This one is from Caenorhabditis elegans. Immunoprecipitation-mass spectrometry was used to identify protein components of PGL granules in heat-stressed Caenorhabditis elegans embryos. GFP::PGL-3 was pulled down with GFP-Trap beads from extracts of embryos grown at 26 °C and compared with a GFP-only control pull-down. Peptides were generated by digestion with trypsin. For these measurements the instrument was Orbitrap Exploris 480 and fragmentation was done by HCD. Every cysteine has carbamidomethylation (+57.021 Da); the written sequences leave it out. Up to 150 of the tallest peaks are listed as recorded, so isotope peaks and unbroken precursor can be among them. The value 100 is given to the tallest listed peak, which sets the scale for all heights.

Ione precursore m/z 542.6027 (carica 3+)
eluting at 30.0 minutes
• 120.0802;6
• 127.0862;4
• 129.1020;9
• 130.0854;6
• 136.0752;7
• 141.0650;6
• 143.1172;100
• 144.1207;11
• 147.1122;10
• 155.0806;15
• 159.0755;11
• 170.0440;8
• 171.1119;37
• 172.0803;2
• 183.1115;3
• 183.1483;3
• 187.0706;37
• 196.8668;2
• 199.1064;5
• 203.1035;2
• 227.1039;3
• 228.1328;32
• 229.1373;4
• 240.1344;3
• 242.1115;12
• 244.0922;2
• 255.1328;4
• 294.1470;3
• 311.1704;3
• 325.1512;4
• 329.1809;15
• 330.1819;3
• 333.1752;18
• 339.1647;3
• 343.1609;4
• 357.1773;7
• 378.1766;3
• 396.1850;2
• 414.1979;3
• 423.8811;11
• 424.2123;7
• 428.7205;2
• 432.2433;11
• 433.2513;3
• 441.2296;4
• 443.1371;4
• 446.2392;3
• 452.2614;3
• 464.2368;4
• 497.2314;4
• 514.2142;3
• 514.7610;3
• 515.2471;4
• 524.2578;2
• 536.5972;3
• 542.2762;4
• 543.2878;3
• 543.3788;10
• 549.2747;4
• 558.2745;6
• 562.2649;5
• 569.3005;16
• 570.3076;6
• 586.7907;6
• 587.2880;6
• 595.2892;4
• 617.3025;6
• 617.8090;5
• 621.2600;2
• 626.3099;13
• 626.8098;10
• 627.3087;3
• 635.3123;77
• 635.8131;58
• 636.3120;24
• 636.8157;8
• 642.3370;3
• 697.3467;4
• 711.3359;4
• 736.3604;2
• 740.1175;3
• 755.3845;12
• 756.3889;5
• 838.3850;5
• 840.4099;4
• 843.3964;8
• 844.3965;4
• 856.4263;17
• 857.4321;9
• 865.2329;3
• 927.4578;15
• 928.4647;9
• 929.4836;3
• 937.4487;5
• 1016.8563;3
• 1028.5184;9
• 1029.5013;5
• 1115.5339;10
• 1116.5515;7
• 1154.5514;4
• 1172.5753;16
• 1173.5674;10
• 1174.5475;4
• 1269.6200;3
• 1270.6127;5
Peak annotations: y1 +K 147.1122, y3 +GE 333.1752, y4 +V 432.2433, y5 +H 569.3005, y6 +W 755.3845, y7 +T 856.4263, y7++ 428.7205, y8 +A 927.4578, y8++ 464.2368, y9 +T 1028.5184, y9++ 514.7610, y10 +S 1115.5339, y10++ 558.2745, y11 +G 1172.5753, y11++ 586.7907, y12 +P 1269.6200, y12++ 635.3123, b2 +GL 171.1119, b3 +G 228.1328, b4 +E 357.1773, y1-H2O 129.1020, y1-NH3 130.0854, y10-H2O++ 549.2747, y11-H2O 1154.5514, y12-H2O++ 626.3099, b4-H2O 339.1647, a2 143.1172, a4 329.1809, precursor-H2O+++ 536.5972, int. PG-CO 127.0862, int. PG 155.0806, int. GE-CO 159.0755, int. GE 187.0706, int. EP-CO 199.1064, int. EP 227.1039, int. PGS 242.1115, int. PGST 343.1609, int. PGSTA 414.1979, int. PGSTAT 515.2471, int. TWHV 524.2578, a2 M+1 144.1207, b3 M+1 229.1373, a4 M+1 330.1819, y5 M+1 570.3076, y11++ M+1 587.2880, y12-H2O++ M+1 626.8098, y12-H2O++ M+2 627.3087, y12++ M+1 635.8131, y12++ M+2 636.3120, y12++ M+3 636.8157, y6 M+1 756.3889, y7 M+1 857.4321, y8 M+1 928.4647, y12 M+1 1270.6127
Candidate: GLGEPGSTATWHVGEK
Reliability: 99%
Modifications: none; Elemental formula: C71H108N20O24; Monoisotopic mass: 1624.7845 Da; Mass error: +1.1 ppm; Share of listed intensity explained: 77%; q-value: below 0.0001; Protein match: E3 ubiquitin-protein ligase hecd-1 (hecd-1, V6CLA2); Neutral mass: 1624.786 Da; Order taken from the database: G1-L2, G14-E15